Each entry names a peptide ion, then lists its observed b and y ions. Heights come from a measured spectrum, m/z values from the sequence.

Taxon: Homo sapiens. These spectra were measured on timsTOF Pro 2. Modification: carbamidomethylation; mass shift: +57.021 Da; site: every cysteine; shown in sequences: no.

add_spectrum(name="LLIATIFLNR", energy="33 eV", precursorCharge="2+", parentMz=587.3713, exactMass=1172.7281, ions={402.246: (21, "y3"), 549.314: (40, "y4"), 662.398: (50, "y5"), 763.446: (44, "y6"), 834.483: (100, "y7"), 947.567: (80, "y8"), 1060.651: (59, "y9")})

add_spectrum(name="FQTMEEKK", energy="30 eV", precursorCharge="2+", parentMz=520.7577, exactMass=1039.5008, ions={275.208: (61, "y2"), 377.182: (26, "b3"), 404.250: (44, "y3"), 533.293: (30, "y4"), 664.333: (32, "y5"), 765.381: (100, "y6"), 766.308: (12, "b6"), 893.440: (21, "y7")})

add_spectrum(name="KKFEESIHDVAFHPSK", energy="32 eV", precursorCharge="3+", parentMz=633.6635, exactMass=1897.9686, ions={234.145: (66, "y2"), 519.262: (70, "y9++"), 533.308: (59, "b4"), 619.320: (58, "y11++"), 642.833: (7, "b11++"), 686.362: (60, "y6"), 784.896: (30, "b13++"), 785.430: (46, "y7"), 821.897: (55, "y14++"), 862.467: (83, "b7"), 885.944: (100, "y15++"), 900.457: (52, "y8"), 1213.621: (15, "b10")})

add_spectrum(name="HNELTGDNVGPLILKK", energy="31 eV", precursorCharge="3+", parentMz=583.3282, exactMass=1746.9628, ions={275.208: (56, "y2"), 381.152: (28, "b3"), 388.292: (43, "y3"), 491.326: (63, "y9++"), 494.236: (74, "b4"), 501.376: (46, "y4"), 595.283: (40, "b5"), 614.460: (29, "y5"), 652.305: (40, "b6"), 711.513: (53, "y6"), 737.388: (47, "b14++"), 767.332: (51, "b7"), 768.534: (39, "y7"), 867.603: (54, "y8"), 881.375: (100, "b8"), 980.443: (48, "b9"), 1037.465: (22, "b10")})

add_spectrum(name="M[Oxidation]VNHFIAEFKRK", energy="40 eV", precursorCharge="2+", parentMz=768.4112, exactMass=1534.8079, ions={498.213: (39, "b4"), 578.377: (52, "y4"), 645.281: (47, "b5"), 707.420: (38, "y5"), 778.457: (52, "y6"), 891.541: (85, "y7"), 958.445: (100, "b8"), 1038.609: (36, "y8"), 1175.668: (26, "y9"), 1289.711: (32, "y10")})

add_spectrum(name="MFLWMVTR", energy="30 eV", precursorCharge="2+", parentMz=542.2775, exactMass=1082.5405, ions={276.167: (25, "y2"), 279.116: (44, "b2"), 375.235: (23, "y3"), 392.200: (16, "b3"), 506.276: (46, "y4"), 578.280: (14, "b4"), 692.355: (100, "y5"), 805.439: (64, "y6"), 909.436: (16, "b7"), 952.507: (17, "y7")})

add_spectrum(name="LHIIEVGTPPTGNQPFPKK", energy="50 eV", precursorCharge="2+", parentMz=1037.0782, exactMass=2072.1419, ions={364.234: (100, "b3"), 372.261: (80, "y3"), 477.318: (73, "b4"), 606.361: (61, "b5"), 616.382: (55, "y5"), 705.429: (56, "b6"), 762.451: (59, "b7"), 863.499: (43, "b8"), 1113.605: (10, "y10"), 1210.658: (8, "y11"), 1311.706: (64, "y12"), 1368.727: (19, "y13"), 1467.795: (71, "y14"), 1596.838: (54, "y15")})

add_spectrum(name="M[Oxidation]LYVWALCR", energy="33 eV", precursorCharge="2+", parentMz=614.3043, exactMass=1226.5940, ions={424.190: (32, "b3"), 448.234: (49, "y3"), 519.271: (41, "y4"), 523.258: (47, "b4"), 705.350: (81, "y5"), 709.338: (55, "b5"), 804.419: (100, "y6"), 967.482: (71, "y7"), 1080.566: (31, "y8")})

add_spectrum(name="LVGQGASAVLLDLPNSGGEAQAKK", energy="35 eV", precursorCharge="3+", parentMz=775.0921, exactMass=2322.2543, ions={275.208: (40, "y2"), 346.245: (23, "y3"), 526.298: (45, "b6"), 543.781: (100, "y11++"), 545.341: (27, "y5"), 600.323: (59, "y12++"), 674.383: (30, "y6"), 684.367: (37, "b8"), 714.378: (39, "y14++"), 731.405: (51, "y7"), 783.436: (31, "b9"), 788.426: (26, "y8"), 875.458: (4, "y9"), 896.520: (8, "b10"), 899.489: (14, "y18++"), 989.501: (22, "y10"), 1009.604: (35, "b11"), 1056.058: (37, "y22++"), 1086.554: (36, "y11"), 1105.592: (41, "y23++"), 1124.631: (32, "b12"), 1237.715: (32, "b13"), 1427.749: (23, "y14")})

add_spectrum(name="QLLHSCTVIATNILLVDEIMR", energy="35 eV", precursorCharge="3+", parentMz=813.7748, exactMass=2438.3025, ions={306.159: (65, "y2"), 419.243: (25, "y3"), 438.236: (62, "y7++"), 470.239: (59, "b8++"), 526.781: (39, "b9++"), 548.286: (53, "y4"), 562.300: (54, "b10++"), 579.325: (24, "b5"), 612.824: (39, "b11++"), 658.866: (34, "y11++"), 663.313: (72, "y5"), 669.845: (31, "b12++"), 726.387: (72, "b13++"), 739.356: (11, "b6"), 762.381: (100, "y6"), 782.929: (32, "b14++"), 839.471: (25, "b15++"), 840.403: (44, "b7"), 875.466: (49, "y7"), 889.006: (47, "b16++"), 939.472: (70, "b8"), 988.550: (77, "y8"), 1011.040: (30, "b18++"), 1052.556: (66, "b9"), 1067.583: (36, "b19++"), 1101.634: (23, "y9"), 1123.593: (17, "b10"), 1215.677: (21, "y10"), 1224.641: (21, "b11"), 1316.724: (31, "y11"), 1338.683: (35, "b12"), 1387.761: (4, "y12")})

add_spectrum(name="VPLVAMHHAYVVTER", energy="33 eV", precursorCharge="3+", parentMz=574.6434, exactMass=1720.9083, ions={419.227: (65, "y7++"), 487.756: (94, "y8++"), 603.346: (61, "y5"), 621.806: (57, "y10++"), 657.325: (76, "y11++"), 659.360: (100, "b12++"), 706.859: (78, "y12++"), 748.417: (42, "b7"), 763.401: (85, "y13++"), 766.409: (55, "y6"), 774.406: (63, "b14++"), 811.927: (74, "y14++"), 837.446: (28, "y7"), 974.505: (74, "y8"), 1111.564: (67, "y9"), 1242.605: (35, "y10"), 1313.642: (45, "y11")})

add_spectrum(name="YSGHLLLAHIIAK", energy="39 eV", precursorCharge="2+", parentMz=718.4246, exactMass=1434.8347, ions={331.234: (35, "y3"), 444.318: (100, "y4"), 445.183: (52, "b4"), 558.267: (61, "b5"), 581.377: (60, "y5"), 652.414: (44, "y6"), 671.351: (54, "b6"), 765.498: (68, "y7"), 784.435: (38, "b7"), 855.472: (44, "b8"), 878.582: (72, "y8"), 991.666: (40, "y9"), 992.531: (34, "b9"), 1105.615: (58, "b10"), 1289.736: (44, "b12")})

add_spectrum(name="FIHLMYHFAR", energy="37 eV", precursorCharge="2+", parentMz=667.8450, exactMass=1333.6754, ions={398.219: (28, "b3"), 511.303: (26, "b4"), 530.283: (35, "y4"), 642.343: (31, "b5"), 693.347: (45, "y5"), 805.407: (21, "b6"), 824.387: (100, "y6"), 937.471: (54, "y7"), 1074.530: (58, "y8")})